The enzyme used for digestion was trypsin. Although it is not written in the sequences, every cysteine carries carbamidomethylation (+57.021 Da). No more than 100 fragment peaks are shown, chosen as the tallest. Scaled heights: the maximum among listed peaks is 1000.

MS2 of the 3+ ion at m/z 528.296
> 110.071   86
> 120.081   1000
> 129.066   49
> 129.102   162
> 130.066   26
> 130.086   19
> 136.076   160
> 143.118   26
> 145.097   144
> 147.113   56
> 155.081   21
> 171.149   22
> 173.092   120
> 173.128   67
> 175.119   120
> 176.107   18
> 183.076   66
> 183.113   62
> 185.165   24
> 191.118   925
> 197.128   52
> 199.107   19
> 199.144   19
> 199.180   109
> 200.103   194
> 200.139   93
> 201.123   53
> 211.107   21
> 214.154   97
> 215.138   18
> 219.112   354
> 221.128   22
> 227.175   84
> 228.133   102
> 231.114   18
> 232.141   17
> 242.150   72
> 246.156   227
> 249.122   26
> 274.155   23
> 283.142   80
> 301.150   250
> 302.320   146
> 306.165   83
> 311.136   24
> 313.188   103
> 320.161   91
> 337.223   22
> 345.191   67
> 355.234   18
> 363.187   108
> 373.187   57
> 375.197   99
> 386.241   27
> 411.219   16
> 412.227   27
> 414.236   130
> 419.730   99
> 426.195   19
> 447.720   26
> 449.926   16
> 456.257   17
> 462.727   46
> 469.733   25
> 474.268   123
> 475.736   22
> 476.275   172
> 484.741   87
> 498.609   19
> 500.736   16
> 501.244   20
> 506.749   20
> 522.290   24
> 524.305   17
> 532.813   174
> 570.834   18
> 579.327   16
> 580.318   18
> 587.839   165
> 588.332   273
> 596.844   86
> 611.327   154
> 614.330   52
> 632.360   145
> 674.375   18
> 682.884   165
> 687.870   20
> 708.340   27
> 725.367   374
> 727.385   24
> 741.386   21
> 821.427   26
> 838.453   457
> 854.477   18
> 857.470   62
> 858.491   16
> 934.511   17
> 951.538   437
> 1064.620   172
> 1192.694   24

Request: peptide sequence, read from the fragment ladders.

Precursor record: m/z 528.296 | charge 3+ | neutral mass 1581.866 Da.

The y ions, taken from the C-terminus, build up from water plus a proton (19.018):
y1 175.119: +156.101 = R
y2 246.156: +71.037 = A
y3 375.197: +129.041 = E
y4 474.268: +99.071 = V
y5 611.327: +137.059 = H
y6 725.367: +114.040 = N
y7 838.453: +113.086 = L/I
y8 951.538: +113.085 = L/I
y9 1064.620: +113.082 = L/I
Whole peptide (MH+) minus the last y ion: 518.25 = an unread stretch

b ladder as read from the N-terminus, with a proton (1.007) as the base:
b2 219.112: +218.105 = possibly A + F
b3 320.161: +101.049 = T

From b 320.161, y 1064.620 and the neutral mass: 199.10 = possibly A + Q

Result: [gap 218.105]T[gap 199.10]LLLNHVEAR, incomplete where a mass is shown. Any L could be I.

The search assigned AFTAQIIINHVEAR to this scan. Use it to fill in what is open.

AF weighs 218.106, for the gap of 218.105.
AQ weighs 199.096, for the gap of 199.10.
Peptide mass: 1581.863 Da (calculated).

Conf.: 0.99
Assignments: Imm-H = 110.071 | Imm-F = 120.081 | internal TA-CO = 145.097 | internal TA-H2O = 155.081 | internal TA = 173.092 | y1 = 175.119 | a2 = 191.118 | internal II-CO = 199.180 | internal AQ = 200.103 | internal IN-CO = 200.139 | internal QI-CO = 214.154 | b2 = 219.112 | internal FT-CO = 221.128 | internal II = 227.175 | internal IN = 228.133 | internal FT-H2O = 231.114 | internal QI = 242.150 | y2 = 246.156 | internal FT = 249.122 | internal TAQ-H2O = 283.142 | internal TAQ = 301.150 | y5 2+ = 306.165 | internal AQI = 313.188 | b3 = 320.161 | internal QII = 355.234 | y6 2+ = 363.187 | b4-H2O = 373.187 | y3 = 375.197 | y7-NH3 2+ = 411.219 | internal TAQI = 414.236 | y7 2+ = 419.730 | y4-H2O = 456.257 | y4 = 474.268 | y8 2+ = 476.275 | b5-H2O = 501.244 | prec-H2O 3+ = 522.290 | y9-NH3 2+ = 524.305 | y9 2+ = 532.813 | y10-H2O 2+ = 587.839 | y10-NH3 2+ = 588.332 | y10 2+ = 596.844 | y5 = 611.327 | b6-H2O = 614.330 | y11 2+ = 632.360 | y12-NH3 2+ = 674.375 | y12 2+ = 682.884 | y6-NH3 = 708.340 | y6 = 725.367 | y7-NH3 = 821.427 | y7 = 838.453 | y8-NH3 = 934.511 | y8 = 951.538 | y9 = 1064.620